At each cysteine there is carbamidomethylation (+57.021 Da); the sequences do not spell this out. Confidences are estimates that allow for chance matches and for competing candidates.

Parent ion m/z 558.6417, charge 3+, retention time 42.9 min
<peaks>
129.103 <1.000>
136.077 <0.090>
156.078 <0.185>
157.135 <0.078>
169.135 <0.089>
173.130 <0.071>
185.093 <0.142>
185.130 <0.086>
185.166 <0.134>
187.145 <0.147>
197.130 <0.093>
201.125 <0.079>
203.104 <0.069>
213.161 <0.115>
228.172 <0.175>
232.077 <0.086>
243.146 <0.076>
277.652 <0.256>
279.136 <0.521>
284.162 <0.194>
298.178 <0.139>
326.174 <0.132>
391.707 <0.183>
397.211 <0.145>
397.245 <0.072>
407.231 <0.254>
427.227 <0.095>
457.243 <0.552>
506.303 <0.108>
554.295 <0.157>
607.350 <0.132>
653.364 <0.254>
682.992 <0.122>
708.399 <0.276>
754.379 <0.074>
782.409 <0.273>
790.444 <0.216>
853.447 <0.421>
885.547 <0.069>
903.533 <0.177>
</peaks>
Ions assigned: {"279.14": "y2", "407.23": "y3", "506.30": "y4", "607.35": "y5", "708.40": "y6", "243.15": "b2", "457.24": "b4", "554.30": "b5", "277.65": "b5^2", "653.36": "b6", "782.41": "b7", "391.71": "b7^2", "853.45": "b8", "427.23": "b8^2", "157.14": "internal-AL-28", "169.14": "internal-VP-28", "173.13": "internal-TV-28", "185.09": "internal-TT-18", "185.13": "internal-AL", "197.13": "internal-VP", "201.13": "internal-TV", "203.10": "internal-TT", "228.17": "internal-VK", "326.17": "internal-PVE", "397.21": "internal-PVEA", "136.08": "Y immonium"}
Assignment: NKDVPVEALTTVKPY
Certainty: 99%
PTMs: none
Chemical formula: C76H124N18O24
Neutral mass: 1672.903 Da
Residues whose order the peaks leave open: N1-K2, D3-V4, P14-Y15

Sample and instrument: The peptides come from proteins digested with trypsin. The fragmentation method was HCD, and the measurements were made on Orbitrap Exploris 480.